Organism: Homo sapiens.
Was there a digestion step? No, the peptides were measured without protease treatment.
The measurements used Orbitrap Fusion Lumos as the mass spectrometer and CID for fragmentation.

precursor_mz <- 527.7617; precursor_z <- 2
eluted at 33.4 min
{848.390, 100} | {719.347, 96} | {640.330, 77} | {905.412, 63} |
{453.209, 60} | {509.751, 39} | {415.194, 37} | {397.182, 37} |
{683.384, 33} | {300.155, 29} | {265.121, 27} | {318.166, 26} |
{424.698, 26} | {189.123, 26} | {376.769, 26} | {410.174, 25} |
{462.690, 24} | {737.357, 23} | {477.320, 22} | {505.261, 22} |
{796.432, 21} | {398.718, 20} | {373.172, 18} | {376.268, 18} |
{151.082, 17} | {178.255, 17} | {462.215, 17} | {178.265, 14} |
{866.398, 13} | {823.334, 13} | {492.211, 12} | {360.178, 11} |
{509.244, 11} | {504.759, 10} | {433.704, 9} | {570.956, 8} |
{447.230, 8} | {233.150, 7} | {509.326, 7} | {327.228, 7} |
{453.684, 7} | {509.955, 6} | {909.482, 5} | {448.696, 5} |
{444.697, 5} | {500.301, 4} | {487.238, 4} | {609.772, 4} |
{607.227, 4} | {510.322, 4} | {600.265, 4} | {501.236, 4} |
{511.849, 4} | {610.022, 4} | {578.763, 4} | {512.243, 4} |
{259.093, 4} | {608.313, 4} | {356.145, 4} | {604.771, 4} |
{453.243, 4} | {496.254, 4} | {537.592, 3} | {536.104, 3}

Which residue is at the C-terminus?
Leucine or isoleucine (L/I).

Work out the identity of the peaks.
y(2) 189.123, y(3) 318.166, y(6) 640.330, y(7) 796.432, y(7)(2+) 398.718, b(2) 259.093, b(3) 415.194, b(4) 512.243, b(6) 737.357, b(7) 866.398, b(7)(2+) 433.704, b(8)(2+) 462.215, y(3)-H2O 300.155, b(3)-H2O 397.182, b(6)-H2O 719.347, b(6)-H2O(2+) 360.178, b(7)-H2O 848.390, b(7)-H2O(2+) 424.698, b(8)-H2O 905.412, b(8)-H2O(2+) 453.209

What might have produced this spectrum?
EERPPQEGL
Reliability: 99%